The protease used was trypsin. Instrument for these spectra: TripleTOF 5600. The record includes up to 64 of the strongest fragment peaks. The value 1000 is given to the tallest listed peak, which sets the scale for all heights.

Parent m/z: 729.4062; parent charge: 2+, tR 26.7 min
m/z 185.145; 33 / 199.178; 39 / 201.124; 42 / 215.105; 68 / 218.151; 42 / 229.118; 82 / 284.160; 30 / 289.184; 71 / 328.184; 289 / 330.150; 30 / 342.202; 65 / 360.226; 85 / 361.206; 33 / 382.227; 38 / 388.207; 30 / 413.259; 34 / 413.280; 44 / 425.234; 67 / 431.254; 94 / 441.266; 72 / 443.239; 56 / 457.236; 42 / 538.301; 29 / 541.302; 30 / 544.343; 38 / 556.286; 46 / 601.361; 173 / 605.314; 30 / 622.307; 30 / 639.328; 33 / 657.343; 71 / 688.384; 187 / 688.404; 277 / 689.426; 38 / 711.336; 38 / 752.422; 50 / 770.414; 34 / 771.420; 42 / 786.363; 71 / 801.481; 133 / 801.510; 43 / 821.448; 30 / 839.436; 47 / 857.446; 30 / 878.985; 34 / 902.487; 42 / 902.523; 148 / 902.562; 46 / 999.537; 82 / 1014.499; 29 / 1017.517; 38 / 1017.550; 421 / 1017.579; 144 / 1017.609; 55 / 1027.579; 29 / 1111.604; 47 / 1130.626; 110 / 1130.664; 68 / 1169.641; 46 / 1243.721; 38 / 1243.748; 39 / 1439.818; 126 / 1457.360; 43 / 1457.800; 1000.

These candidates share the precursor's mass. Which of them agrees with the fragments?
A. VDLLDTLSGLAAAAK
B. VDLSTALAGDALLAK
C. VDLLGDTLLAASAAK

A: VDLLDTLSGLAAAAK. b and y ions matched in the spectrum: 21 for A, 7 for B and 9 for C.

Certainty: 90%
Marked peaks:
y2-NH3+: 201.124
b2+: 215.105
y2+: 218.151
DL internal: 229.118
y3+: 289.184
b3+: 328.184
DLL internal: 342.202
y4+: 360.226
y5+: 431.254
b4+: 441.266
y10-NH3++: 443.239
b5-H2O+: 538.301
y6+: 544.343
b5+: 556.286
y7+: 601.361
b6-H2O+: 639.328
b6+: 657.343
y8+: 688.404
b7-H2O+: 752.422
b7+: 770.414
y9+: 801.481
b8-H2O+: 839.436
b8+: 857.446
y10+: 902.523
y11-H2O+: 999.537
y11+: 1017.550
b10+: 1027.579
y12+: 1130.626
b12+: 1169.641
y13+: 1243.721
precursor+: 1457.800